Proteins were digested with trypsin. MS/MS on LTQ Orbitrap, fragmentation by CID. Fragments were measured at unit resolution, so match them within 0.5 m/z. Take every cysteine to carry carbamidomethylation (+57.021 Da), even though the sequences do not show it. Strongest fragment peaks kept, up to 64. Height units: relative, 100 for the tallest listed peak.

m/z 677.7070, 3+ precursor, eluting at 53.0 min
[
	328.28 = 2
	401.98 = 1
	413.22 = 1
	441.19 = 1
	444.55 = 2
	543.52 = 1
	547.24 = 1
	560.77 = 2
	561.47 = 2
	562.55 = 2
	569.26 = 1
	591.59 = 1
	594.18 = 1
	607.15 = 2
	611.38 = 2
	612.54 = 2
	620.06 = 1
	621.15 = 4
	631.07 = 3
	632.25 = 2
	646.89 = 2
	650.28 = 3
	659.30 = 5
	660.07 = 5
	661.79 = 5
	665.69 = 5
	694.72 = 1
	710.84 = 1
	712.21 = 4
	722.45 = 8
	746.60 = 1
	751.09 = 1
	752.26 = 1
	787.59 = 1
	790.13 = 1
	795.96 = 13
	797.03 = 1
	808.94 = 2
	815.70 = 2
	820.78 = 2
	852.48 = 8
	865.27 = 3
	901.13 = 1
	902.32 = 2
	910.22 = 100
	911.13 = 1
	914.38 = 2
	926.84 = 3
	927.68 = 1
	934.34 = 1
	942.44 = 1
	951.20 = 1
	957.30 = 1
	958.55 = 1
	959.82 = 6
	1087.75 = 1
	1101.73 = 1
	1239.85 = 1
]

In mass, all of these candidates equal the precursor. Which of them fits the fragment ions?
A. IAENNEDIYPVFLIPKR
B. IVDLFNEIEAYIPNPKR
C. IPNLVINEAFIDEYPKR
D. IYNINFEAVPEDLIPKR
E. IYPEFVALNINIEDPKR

Candidate B.

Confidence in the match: 99%
Peak labels: 665.69 is y_11²⁺; 722.45 is y_12²⁺; 795.96 is y_13²⁺; 852.48 is y_14²⁺; 910.22 is y_15²⁺; 607.15 is y_15³⁺; 959.82 is y_16²⁺; 328.28 is b_3; 865.27 is b_15²⁺